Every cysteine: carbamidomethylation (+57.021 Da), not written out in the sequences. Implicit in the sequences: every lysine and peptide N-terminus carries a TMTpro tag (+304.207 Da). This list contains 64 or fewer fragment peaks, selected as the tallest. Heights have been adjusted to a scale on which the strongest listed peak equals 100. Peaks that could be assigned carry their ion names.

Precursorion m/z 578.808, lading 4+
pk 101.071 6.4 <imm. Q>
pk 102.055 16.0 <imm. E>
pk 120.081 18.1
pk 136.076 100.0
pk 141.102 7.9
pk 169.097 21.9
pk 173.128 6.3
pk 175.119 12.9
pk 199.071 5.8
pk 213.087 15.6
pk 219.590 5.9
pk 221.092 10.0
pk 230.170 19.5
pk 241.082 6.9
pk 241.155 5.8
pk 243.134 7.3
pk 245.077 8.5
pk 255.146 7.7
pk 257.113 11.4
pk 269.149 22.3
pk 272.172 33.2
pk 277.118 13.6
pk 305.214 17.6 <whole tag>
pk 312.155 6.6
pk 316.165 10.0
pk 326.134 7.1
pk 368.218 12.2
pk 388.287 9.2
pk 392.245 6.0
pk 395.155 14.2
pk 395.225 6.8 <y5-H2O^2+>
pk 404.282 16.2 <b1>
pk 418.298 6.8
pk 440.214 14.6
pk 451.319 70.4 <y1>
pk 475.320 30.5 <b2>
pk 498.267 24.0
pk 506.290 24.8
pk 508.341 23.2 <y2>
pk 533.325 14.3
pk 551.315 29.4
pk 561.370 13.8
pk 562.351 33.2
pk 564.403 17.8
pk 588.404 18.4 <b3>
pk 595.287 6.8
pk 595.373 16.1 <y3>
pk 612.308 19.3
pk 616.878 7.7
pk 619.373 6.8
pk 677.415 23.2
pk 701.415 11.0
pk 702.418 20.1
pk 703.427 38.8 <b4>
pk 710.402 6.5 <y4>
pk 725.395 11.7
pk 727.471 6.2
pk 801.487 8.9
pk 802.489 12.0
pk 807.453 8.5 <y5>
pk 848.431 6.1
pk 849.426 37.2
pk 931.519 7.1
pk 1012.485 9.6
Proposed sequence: VALDTQSLEEDPDSGK - 0.99
Modifications: only the fixed ones
Formula: C86[13C]14H164N20[15N]4O37
Cleavages seen: 9 of 15
Measured neutral mass: 2311.203 Da
Order not fixed by the main ion series: T5-D11
Probably co-isolated: SNIDDYLNPEPR, charge 3, m/z 579.63; its peaks: y1 175.119, y2 272.172, y4 498.267, b2 506.290, y5 612.308, b3 619.373, y6 725.395, b5 849.426, b6 1012.485

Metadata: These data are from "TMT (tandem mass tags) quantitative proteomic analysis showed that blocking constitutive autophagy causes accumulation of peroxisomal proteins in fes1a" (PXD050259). In terms of species, the sample is from Arabidopsis thaliana. Recorded for this sample: material: seedlings; medium: MS solid medium. The peptides result from digestion with trypsin. Precursors were fragmented using HCD; instrument: Q Exactive HF.